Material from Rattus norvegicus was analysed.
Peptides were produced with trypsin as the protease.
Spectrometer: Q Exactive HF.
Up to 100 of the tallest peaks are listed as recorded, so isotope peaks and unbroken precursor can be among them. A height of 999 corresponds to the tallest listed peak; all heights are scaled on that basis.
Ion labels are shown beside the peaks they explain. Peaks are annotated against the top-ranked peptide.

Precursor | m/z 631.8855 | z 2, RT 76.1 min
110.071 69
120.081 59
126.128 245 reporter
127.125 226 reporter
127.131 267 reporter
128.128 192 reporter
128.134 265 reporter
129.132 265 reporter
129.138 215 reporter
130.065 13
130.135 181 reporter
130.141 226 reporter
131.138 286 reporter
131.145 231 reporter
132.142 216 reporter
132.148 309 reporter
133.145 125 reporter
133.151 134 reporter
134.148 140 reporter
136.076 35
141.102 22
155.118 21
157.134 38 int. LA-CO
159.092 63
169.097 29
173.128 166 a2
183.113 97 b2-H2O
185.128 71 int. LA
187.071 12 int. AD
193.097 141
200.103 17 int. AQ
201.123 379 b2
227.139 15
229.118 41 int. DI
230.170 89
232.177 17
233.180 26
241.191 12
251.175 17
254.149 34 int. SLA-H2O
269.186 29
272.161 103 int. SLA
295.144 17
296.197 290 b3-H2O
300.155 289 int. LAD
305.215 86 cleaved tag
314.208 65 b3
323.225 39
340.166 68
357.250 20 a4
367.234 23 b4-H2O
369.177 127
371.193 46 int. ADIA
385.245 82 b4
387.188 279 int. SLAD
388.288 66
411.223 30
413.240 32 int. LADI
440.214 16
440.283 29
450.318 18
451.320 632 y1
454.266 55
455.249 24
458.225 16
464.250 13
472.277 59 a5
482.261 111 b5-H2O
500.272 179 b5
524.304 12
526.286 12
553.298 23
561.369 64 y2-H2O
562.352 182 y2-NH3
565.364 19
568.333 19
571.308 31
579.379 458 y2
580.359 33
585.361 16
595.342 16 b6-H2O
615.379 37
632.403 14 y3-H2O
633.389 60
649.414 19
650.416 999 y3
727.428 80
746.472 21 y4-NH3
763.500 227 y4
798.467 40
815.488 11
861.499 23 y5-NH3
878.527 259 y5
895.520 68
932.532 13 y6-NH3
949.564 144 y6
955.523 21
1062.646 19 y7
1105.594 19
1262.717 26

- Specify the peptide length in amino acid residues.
  Its length is 9 residues.

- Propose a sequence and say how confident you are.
  ISLADIAQK(+304.21) (prob. 99%)